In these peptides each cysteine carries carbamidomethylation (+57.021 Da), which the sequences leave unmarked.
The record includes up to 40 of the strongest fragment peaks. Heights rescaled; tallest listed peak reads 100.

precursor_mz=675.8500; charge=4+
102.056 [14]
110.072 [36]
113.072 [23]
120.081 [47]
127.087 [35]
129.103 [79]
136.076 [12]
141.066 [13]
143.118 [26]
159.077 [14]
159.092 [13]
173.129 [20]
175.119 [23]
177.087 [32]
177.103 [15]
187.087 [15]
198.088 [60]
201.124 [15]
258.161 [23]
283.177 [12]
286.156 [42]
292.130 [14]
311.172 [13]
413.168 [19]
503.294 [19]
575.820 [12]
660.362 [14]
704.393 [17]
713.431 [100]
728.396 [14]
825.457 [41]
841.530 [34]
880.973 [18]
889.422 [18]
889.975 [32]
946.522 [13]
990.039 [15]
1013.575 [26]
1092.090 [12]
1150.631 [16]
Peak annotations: [(175.119, "y1"), (503.294, "y4"), (713.431, "y6"), (841.530, "y7"), (1013.575, "y9"), (1150.631, "y10"), (575.820, "y10^2+"), (704.393, "y13^2+"), (825.457, "y16^2+"), (889.975, "y17^2+"), (946.522, "y18^2+"), (990.039, "y19^2+"), (660.362, "y19^3+"), (1092.090, "y21^2+"), (728.396, "y21^3+"), (880.973, "y17-H2O^2+"), (141.066, "internal-SA-H2O"), (159.077, "internal-SA"), (173.129, "internal-SL-CO"), (201.124, "internal-SL"), (292.130, "internal-GFS"), (102.056, "imm E"), (110.072, "imm H"), (120.081, "imm F")]
Peptide candidates: {"(ac)-M(ox)SAGLGFSLEGGKGSLHGDKPLTINR": "good"}
Matched intensity: 57%; Backbone bonds with an ion: 12 of 25; Precursor neutral mass: 2699.371 Da; Order taken from the database: M1-L5, G6-F7, G11-K13, G14-L16, G18-D19, P21-L22, T23-N25

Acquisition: Sample source (organism): Homo sapiens. Sample details: material: peripheral blood mononuclear cells; treatment: untreated control; extract: cytoplasmic proteins; method: LC-MS/MS, Q Exactive. The digestion used trypsin. Note that fragmentation was by HCD.